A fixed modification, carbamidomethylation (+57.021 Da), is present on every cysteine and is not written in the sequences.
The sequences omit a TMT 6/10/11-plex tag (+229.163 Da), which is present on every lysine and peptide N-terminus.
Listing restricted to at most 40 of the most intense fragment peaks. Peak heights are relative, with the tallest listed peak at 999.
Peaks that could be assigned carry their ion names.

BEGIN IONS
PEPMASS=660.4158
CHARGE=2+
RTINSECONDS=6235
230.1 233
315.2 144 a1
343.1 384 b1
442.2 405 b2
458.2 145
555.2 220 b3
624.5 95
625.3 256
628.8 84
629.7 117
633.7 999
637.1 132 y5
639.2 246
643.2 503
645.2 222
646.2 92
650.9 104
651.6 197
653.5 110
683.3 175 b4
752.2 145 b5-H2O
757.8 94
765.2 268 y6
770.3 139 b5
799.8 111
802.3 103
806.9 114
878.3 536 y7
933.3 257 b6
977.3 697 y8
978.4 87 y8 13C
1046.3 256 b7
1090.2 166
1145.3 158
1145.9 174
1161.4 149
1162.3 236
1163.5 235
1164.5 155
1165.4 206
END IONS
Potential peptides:
- LVIQSYLVR, secure, 99%
Modifications: only the fixed ones
Chemical formula: C59[13C]4H107N14[15N]O15
Calculated monoisotopic mass: 1318.8176 Da
Mass error: -0.4 ppm
Intensity explained: 42%
Backbone bonds with an ion: 7 of 8
Protein: Intraflagellar transport protein 25 homolog (Ift25, Q9D6H2)
Position in protein: 62-70
Organism: Mus musculus

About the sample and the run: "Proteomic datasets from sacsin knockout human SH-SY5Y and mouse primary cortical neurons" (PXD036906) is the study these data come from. Derived from Mus musculus. Protease used: trypsin. Acquired with CID fragmentation. Expect fragment mass errors of up to 0.5 m/z.